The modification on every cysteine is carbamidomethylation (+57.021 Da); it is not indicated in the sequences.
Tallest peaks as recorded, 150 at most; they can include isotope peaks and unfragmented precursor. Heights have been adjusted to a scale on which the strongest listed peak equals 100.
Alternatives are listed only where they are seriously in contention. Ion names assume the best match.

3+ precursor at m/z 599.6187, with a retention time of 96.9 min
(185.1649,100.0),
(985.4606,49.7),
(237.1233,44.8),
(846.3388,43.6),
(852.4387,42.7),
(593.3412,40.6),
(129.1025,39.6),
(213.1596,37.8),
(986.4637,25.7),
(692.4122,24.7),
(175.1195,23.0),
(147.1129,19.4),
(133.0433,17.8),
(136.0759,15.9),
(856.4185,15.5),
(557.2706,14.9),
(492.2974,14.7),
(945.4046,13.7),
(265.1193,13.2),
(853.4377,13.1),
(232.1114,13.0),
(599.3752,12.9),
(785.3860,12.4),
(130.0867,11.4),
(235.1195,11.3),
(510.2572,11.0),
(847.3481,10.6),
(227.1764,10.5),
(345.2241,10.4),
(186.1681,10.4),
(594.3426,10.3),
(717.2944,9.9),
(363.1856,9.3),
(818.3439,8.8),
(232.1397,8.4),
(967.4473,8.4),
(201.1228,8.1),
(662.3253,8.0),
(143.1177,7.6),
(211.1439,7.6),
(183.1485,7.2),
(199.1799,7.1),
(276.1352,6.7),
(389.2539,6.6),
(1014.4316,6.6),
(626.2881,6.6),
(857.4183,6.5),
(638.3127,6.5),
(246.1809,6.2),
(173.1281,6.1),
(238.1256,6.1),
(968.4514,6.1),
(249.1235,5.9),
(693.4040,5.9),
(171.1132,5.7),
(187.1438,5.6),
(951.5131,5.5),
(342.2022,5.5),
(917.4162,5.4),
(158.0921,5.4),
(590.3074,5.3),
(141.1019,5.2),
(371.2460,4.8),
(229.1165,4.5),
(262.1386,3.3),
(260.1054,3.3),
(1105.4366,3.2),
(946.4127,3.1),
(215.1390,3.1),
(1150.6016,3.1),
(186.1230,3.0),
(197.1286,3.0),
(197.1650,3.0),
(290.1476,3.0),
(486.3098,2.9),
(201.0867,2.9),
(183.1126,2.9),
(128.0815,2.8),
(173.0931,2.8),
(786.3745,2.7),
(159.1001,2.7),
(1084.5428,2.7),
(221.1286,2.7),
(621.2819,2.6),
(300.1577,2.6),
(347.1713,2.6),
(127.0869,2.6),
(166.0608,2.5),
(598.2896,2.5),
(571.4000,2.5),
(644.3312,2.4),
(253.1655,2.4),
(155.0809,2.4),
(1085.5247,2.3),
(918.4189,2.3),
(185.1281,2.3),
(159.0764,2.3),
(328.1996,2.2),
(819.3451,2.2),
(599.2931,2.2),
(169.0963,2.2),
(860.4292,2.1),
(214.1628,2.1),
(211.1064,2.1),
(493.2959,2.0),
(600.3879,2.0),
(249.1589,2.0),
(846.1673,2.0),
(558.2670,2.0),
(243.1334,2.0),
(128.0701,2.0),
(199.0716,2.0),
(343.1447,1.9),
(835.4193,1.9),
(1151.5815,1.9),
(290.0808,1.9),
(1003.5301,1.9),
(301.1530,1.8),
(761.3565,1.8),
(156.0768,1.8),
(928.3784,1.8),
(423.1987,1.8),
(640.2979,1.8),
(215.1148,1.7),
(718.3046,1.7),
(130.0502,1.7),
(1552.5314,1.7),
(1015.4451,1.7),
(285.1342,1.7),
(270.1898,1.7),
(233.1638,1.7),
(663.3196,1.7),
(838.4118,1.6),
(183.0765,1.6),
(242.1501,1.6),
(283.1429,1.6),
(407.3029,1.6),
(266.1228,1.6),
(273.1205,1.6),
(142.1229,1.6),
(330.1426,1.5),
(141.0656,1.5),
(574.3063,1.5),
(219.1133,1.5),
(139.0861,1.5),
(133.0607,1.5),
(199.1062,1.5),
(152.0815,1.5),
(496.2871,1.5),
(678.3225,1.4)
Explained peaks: y1 +R = 175.1195 | y2 +G = 232.1397 | y3 +L = 345.2241 | y4 +F = 492.2974 | y5 +T = 593.3412 | y6 +V = 692.4122 | y7 +C = 852.4387 | y8 +V = 951.5131 | b2 +LR = 270.1898 | b5 +DGD = 557.2706 | b6 +C = 717.2944 | b7 +E = 846.3388 | b8 +V = 945.4046 | b9 +C = 1105.4366 | y1-NH3 = 158.0921 | y2-NH3 = 215.1148 | y3-NH3 = 328.1996 | y7-NH3 = 835.4193 | b2-NH3 = 253.1655 | b2-NH3 2+ = 127.0869 | b8-NH3 = 928.3784 | a7 = 818.3439 | a8 = 917.4162 | imm(C(cam)) = 133.0433 | y4 isotope = 493.2959 | y5 isotope = 594.3426 | a7 isotope = 819.3451 | b7 isotope = 847.3481 | y7 isotope = 853.4377 | a8 isotope = 918.4189 | b8 isotope = 946.4127
Rank 1: LRDGDCEVCVTFLGR 99%
Formula: C74H121N23O25S2 | Intensity explained: 31% | Bond coverage: 11 of 14 | Order taken from the database: L1-R2, D3-D5

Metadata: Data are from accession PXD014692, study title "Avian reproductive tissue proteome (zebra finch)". This sample is of Taeniopygia guttata origin. The sample: run type: fraction series; extract: RIPA buffer protein extract, SDS-PAGE in-gel tryptic digest. Proteolytic enzyme: trypsin. The mass spectrometer used was Q Exactive, with HCD as the fragmentation method.